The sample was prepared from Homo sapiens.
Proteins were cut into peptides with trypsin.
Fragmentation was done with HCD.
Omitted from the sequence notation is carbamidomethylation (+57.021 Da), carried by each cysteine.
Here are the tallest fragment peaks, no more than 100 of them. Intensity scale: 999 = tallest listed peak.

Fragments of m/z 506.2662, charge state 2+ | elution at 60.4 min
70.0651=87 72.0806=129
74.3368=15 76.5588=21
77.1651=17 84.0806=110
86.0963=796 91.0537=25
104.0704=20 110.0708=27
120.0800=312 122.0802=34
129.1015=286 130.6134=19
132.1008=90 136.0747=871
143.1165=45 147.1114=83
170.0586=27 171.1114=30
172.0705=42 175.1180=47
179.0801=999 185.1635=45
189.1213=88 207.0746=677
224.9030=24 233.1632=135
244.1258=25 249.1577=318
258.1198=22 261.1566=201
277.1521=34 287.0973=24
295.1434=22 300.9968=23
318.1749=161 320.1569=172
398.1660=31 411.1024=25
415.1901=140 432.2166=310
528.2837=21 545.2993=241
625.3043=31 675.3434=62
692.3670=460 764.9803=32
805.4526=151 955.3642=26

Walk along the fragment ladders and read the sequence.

The precursor at m/z 506.2662 with charge 2+ has a neutral mass of 1010.518 Da.

The y ions, taken from the C-terminus, build up from water plus a proton (19.018):
y1 147.1114: +128.0936 = K
y2 261.1566: +114.0452 = N
y3 318.1749: +57.0183 = G
y4 432.2166: +114.0417 = N
y5 545.2993: +113.0827 = L/I
y6 692.3670: +147.0677 = F
y7 805.4526: +113.0856 = L/I
Spacing between the final y ion and MH+: 206.07 = Y with the terminal +43.01

With a proton (1.007) as the starting point, the b ladder from the N-terminus reads:
b1 207.0746: +206.0673 = Y with the terminal +43.01
b2 320.1569: +113.0823 = L/I

The peptide matched here is [+43.0058]-YLFLNGNK; its mass is calculated as 1010.519 Da. The ladders do not distinguish L from I.

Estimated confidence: 0.99
Fragment annotation:
* 147.1114 = y1
* 261.1566 = y2
* 318.1749 = y3
* 432.2166 = y4
* 545.2993 = y5
* 692.3670 = y6
* 805.4526 = y7
* 207.0746 = b1
* 320.1569 = b2
* 129.1015 = y1-H2O
* 244.1258 = y2-NH3
* 415.1901 = y4-NH3
* 675.3434 = y6-NH3
* 179.0801 = a1
* 172.0705 = int(NG)
* 84.0806 = immonium K-NH3
* 86.0963 = immonium L/I
* 120.0800 = immonium F
* 136.0747 = immonium Y